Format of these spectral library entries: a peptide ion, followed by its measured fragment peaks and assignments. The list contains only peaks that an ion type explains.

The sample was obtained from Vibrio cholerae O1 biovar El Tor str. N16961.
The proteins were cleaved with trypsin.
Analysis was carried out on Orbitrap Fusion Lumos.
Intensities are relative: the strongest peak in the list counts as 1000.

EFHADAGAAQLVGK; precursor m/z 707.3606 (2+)
(101.071 | 154) (Q immonium);
(110.072 | 754) (H immonium);
(120.081 | 229) (F immonium);
(129.103 | 676) (y1-H2O);
(130.086 | 210) (y1-NH3);
(147.113 | 389) (y1);
(186.123 | 161) (y2-H2O);
(204.135 | 586) (y2);
(303.205 | 273) (y3);
(341.219 | 1000) (int. QLV);
(396.166 | 276) (b3-H2O);
(414.179 | 431) (b3);
(416.288 | 135) (y4);
(569.306 | 367) (y12++);
(582.235 | 151) (b5-H2O);
(698.856 | 259) (precursor-NH3++);
(743.443 | 132) (y8);
(781.329 | 125) (b8-H2O);
(799.342 | 227) (b8);
(814.479 | 211) (y9);
(852.368 | 162) (b9-H2O);
(870.376 | 241) (b9);
(929.500 | 200) (y10);
(998.437 | 330) (b10);
(1000.540 | 364) (y11)
Match probability: 99%

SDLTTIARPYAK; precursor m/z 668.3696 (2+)
(129.103 | 141) (y1-H2O);
(130.087 | 112) (y1-NH3);
(136.076 | 341) (Y immonium);
(147.113 | 177) (y1);
(203.067 | 238) (b2);
(218.150 | 113) (y2);
(316.151 | 244) (b3);
(399.189 | 155) (b4-H2O);
(417.199 | 163) (b4);
(478.266 | 200) (y4);
(500.236 | 147) (b5-H2O);
(510.797 | 240) (y9++);
(567.339 | 209) (y10++);
(634.369 | 158) (y5);
(659.367 | 99) (precursor-H2O++);
(705.408 | 649) (y6);
(818.489 | 552) (y7);
(858.472 | 161) (b8);
(919.537 | 1000) (y8);
(1020.585 | 794) (y9);
(1133.673 | 98) (y10);
(1189.622 | 115) (b11)
Match probability: 99%

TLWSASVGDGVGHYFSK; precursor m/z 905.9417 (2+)
(110.071 | 329) (H immonium);
(120.081 | 569) (F immonium);
(129.102 | 393) (y1-H2O);
(130.085 | 158) (y1-NH3);
(136.076 | 245) (Y immonium);
(147.112 | 324) (y1);
(159.078 | 180) (int. SA);
(159.092 | 1000) (W immonium);
(187.107 | 341) (int. SV);
(187.143 | 504) (a2);
(207.112 | 386) (int. FS-CO);
(215.140 | 459) (b2);
(234.144 | 137) (y2);
(235.106 | 215) (int. FS);
(381.211 | 137) (y3);
(488.254 | 171) (b4);
(681.333 | 178) (y5);
(738.352 | 299) (y6);
(780.379 | 168) (b15-H2O++);
(894.450 | 525) (y8);
(1009.476 | 164) (y9);
(1066.501 | 517) (y10);
(1165.566 | 195) (y11);
(1252.598 | 273) (y12);
(1410.661 | 165) (y14)
Match probability: 99%

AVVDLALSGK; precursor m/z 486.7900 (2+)
(129.103 | 1000) (y1-H2O);
(130.087 | 300) (y1-NH3);
(143.118 | 845) (a2);
(147.113 | 541) (y1);
(171.113 | 512) (b2);
(291.167 | 135) (y3);
(475.286 | 174) (y5);
(703.400 | 502) (y7);
(802.470 | 718) (y8)
Match probability: 99%

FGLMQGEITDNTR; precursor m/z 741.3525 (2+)
(104.053 | 94) (M immonium);
(120.081 | 239) (F immonium);
(175.119 | 165) (y1);
(205.097 | 239) (b2);
(260.106 | 113) (int. MQ);
(318.182 | 445) (b3);
(390.212 | 221) (y3);
(505.237 | 84) (y4);
(508.244 | 64) (y9-H2O++);
(606.284 | 290) (y5);
(719.370 | 272) (y6);
(848.415 | 157) (y7);
(905.433 | 1000) (y8);
(1015.481 | 86) (y9-H2O);
(1016.467 | 285) (y9-NH3);
(1033.492 | 532) (y9);
(1164.534 | 322) (y10);
(1334.645 | 48) (y12)
Match probability: 90%

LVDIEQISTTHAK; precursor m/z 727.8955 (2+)
(110.072 | 52) (H immonium);
(129.103 | 90) (y1-H2O);
(130.087 | 47) (y1-NH3);
(147.113 | 88) (y1);
(185.165 | 909) (a2);
(201.124 | 355) (y2-NH3);
(209.104 | 59) (int. HA);
(213.160 | 387) (b2);
(218.150 | 86) (y2);
(229.118 | 129) (int. DI);
(240.099 | 55) (int. EQ-H2O);
(243.133 | 70) (int. IE);
(258.109 | 85) (int. EQ);
(328.187 | 1000) (b3);
(355.209 | 254) (y3);
(358.162 | 114) (int. DIE);
(371.193 | 70) (int. IEQ);
(413.277 | 146) (a4);
(427.192 | 53) (int. STTH);
(441.273 | 69) (b4);
(456.256 | 158) (y4);
(457.226 | 68) (int. VDIE);
(486.218 | 96) (int. DIEQ);
(498.759 | 53) (y9-H2O++);
(557.305 | 153) (y5);
(570.314 | 55) (b5);
(621.822 | 46) (y11++);
(626.326 | 46) (y6-H2O);
(644.337 | 697) (y6);
(698.373 | 77) (b6);
(757.421 | 461) (y7);
(867.472 | 78) (y8-H2O);
(868.451 | 263) (y8-NH3);
(885.480 | 408) (y8);
(996.510 | 148) (y9-H2O);
(1014.522 | 765) (y9);
(1127.607 | 250) (y10);
(1224.625 | 64) (y11-H2O);
(1225.617 | 88) (y11-NH3);
(1242.634 | 727) (y11);
(1341.703 | 44) (y12)
Match probability: 99%